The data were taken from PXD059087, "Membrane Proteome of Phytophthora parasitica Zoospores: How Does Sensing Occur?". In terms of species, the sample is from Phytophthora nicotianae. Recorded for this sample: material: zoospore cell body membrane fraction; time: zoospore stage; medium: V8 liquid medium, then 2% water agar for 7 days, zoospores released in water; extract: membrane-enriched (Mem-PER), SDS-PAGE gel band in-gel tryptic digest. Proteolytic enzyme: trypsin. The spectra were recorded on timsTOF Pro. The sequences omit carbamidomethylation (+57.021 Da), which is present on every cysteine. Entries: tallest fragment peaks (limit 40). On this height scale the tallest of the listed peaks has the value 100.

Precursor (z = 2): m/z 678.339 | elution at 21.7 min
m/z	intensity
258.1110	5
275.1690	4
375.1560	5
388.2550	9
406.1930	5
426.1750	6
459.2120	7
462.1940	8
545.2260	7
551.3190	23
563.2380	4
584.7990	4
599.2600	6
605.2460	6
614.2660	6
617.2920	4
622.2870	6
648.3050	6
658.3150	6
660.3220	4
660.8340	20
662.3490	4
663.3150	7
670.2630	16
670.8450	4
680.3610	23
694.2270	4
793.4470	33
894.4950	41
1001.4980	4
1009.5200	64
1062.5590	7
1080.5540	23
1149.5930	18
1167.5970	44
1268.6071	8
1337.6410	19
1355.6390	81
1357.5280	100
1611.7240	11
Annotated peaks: 275.1690 (y2), 388.2550 (y3), 551.3190 (y4), 680.3610 (y5), 793.4470 (y6), 894.4950 (y7), 1009.5200 (y8), 1080.5540 (y9), 1167.5970 (y10), 563.2380 (b6), 662.3490 (y5-H2O), 1062.5590 (y9-H2O), 1149.5930 (y10-H2O), 258.1110 (b3-H2O), 545.2260 (b6-H2O), 459.2120 (int(DTLE))
Candidates, best first:
1. STSADTLEYLQK [0.99]
Theoretical neutral mass: 1354.6616 Da | Explained intensity: 48% | Cleavages seen: 9 of 11 | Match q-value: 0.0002 | Measured neutral mass: 1354.663 Da | Specificity: one end was not made by the enzyme | Residues the ladder does not order: S1-T2, Q11-K12